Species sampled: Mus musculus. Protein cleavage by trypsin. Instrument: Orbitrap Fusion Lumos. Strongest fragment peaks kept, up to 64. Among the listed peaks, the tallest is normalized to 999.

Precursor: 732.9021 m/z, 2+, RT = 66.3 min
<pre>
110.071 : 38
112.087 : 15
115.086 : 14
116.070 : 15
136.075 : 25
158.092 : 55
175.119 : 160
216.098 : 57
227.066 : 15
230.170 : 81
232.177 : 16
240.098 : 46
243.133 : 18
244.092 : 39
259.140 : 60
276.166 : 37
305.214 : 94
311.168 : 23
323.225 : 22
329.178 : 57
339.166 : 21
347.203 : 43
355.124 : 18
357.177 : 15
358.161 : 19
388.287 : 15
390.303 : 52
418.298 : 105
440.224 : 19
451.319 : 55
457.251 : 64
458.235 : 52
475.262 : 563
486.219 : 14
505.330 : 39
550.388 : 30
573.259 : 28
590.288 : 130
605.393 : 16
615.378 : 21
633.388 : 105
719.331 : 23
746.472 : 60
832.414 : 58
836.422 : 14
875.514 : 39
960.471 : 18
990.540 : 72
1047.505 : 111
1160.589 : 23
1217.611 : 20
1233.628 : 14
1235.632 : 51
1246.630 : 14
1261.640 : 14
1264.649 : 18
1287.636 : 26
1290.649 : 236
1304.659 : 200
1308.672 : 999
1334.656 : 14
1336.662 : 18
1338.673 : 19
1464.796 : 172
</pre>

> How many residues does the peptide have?
Residue count: 10.

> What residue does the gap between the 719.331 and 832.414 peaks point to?
Observed difference: 113.083. Matching residue: leucine or isoleucine (L/I). Residue mass: 113.084.

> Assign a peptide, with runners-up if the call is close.
(tmtpro)-LSQLEDQATR
Reliability: near certain

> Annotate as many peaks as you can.
175.119 y1; 276.166 y2; 347.203 y3; 475.262 y4; 590.288 y5; 719.331 y6; 832.414 y7; 960.471 y8; 1047.505 y9; 418.298 b1; 505.330 b2; 633.388 b3; 746.472 b4; 875.514 b5; 990.540 b6; 158.092 y1-NH3; 259.140 y2-NH3; 457.251 y4-H2O; 458.235 y4-NH3; 573.259 y5-NH3; 615.378 b3-H2O; 390.303 a1; 605.393 a3; 1464.796 p; 216.098 int. SQ; 243.133 int. LE; 244.092 int. DQ; 358.161 int. LED; 486.219 int. QLED; 112.087 imm(R-NH3); 305.214 whole tag

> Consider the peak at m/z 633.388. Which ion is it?
m/z 633.388 = b3; the first 3 residues (LSQ), charge 1+.

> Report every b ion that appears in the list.
b1, b2, b3, b4, b5 and b6.

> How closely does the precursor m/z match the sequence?
m/z (calc) = 732.9025; error = -0.6 ppm.